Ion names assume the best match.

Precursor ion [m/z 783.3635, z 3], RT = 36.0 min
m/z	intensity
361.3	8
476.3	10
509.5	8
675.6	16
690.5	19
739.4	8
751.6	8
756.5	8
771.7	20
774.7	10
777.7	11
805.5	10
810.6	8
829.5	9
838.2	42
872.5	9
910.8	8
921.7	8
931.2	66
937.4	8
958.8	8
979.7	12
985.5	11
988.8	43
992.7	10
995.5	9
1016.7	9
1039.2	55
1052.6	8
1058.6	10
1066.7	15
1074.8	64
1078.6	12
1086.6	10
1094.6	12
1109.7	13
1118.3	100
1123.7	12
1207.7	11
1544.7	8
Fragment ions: y3 361.3 | y4 476.3 | y11 2+ 675.6 | y6 690.5 | precursor-H2O 3+ 777.7 | y7 805.5 | y14 2+ 838.2 | y15 2+ 931.2 | b16 2+ 937.4 | y16-H2O 2+ 979.7 | b17-H2O 2+ 985.5 | y16 2+ 988.8 | y17 2+ 1039.2 | y18 2+ 1074.8 | y9 1078.6 | y19 2+ 1118.3 | y13-NH3 1544.7
Possible identities:
- ISATDWLPDRDSWDVDDSVR, 99%
Elemental formula: C101H150N28O37; Precursor error: -1.3 ppm; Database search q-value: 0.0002; Precursor neutral mass: 2347.069 Da; Residues the ladder does not order: L7-D9, R10-D11, S12-W13, V15-D16, S18-R20

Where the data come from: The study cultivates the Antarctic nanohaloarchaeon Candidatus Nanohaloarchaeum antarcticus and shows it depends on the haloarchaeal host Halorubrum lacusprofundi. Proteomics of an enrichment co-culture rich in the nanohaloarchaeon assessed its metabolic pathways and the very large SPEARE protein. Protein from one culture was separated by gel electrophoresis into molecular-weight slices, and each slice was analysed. The sample: run type: fraction series; organism: Candidatus Nanohaloarchaeum antarcticus with Halorubrum lacusprofundi (enrichment co-culture); material: cells (whole cell protein extract); extract: SDS-PAGE gel slice, in-gel trypsin digest; fraction: gel slice 52-95 kDa. Digestion protease: trypsin. Instrument of acquisition: Orbitrap Fusion Lumos. Fragment tolerance: 0.5 m/z.